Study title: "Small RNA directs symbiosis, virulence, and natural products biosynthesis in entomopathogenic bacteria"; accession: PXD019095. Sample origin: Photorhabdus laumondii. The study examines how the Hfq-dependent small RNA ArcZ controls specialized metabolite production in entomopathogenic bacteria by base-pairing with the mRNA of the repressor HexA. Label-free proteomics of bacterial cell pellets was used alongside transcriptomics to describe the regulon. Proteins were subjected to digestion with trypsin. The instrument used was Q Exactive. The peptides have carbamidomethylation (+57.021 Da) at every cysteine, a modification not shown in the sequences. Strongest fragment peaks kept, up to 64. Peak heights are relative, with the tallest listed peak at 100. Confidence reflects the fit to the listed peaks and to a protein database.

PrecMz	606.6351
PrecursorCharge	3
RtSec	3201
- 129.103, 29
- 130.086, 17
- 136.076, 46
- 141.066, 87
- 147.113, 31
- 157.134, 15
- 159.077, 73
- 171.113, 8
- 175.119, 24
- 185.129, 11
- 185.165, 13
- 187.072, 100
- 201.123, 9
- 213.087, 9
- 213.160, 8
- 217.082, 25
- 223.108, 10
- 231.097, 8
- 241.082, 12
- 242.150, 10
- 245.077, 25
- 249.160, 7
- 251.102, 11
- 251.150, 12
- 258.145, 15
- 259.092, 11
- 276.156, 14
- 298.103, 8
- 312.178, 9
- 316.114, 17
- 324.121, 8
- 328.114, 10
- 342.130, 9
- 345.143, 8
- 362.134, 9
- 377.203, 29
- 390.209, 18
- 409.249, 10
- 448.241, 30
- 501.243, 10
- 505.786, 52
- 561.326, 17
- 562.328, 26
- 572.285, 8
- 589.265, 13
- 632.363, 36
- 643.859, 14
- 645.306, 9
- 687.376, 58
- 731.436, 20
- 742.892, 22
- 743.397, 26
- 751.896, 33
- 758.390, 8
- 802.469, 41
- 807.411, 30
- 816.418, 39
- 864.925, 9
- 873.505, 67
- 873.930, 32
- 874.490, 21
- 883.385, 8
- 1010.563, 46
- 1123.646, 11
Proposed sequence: ADEESYLHAAVALATEK (0.99)
Monoisotopic mass: 1816.8843 Da
Matched intensity: 80%
Backbone bonds with an ion: 16 of 16
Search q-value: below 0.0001
Protein's organism: Photorhabdus laumondii
Precursor neutral mass: 1816.883 Da
Residues the ladder does not order: none
Assigned peaks: 147.113 y1, 276.156 y2, 377.203 y3, 448.241 y4, 561.326 y5, 632.363 y6, 731.436 y7, 802.469 y8, 873.505 y9, 1010.563 y10, 505.786 y10 2+, 1123.646 y11, 562.328 y11 2+, 643.859 y12 2+, 687.376 y13 2+, 751.896 y14 2+, 816.418 y15 2+, 873.930 y16 2+, 187.072 b2, 316.114 b3, 129.103 y1-H2O, 130.086 y1-NH3, 258.145 y2-H2O, 742.892 y14-H2O 2+, 807.411 y15-H2O 2+, 864.925 y16-H2O 2+, 298.103 b3-H2O, 159.077 a2, 157.134 internal AL-CO, 171.113 internal AV, 185.129 internal AL, 213.087 internal TE-H2O, 217.082 internal ES, 223.108 internal SY-CO, 231.097 internal TE, 241.082 internal EE-H2O, 242.150 internal AAV, 245.077 internal DE, 251.102 internal SY, 251.150 internal LH, 259.092 internal EE, 501.243 internal SYLH, 136.076 Imm-Y, 743.397 y14-H2O 2+ 13C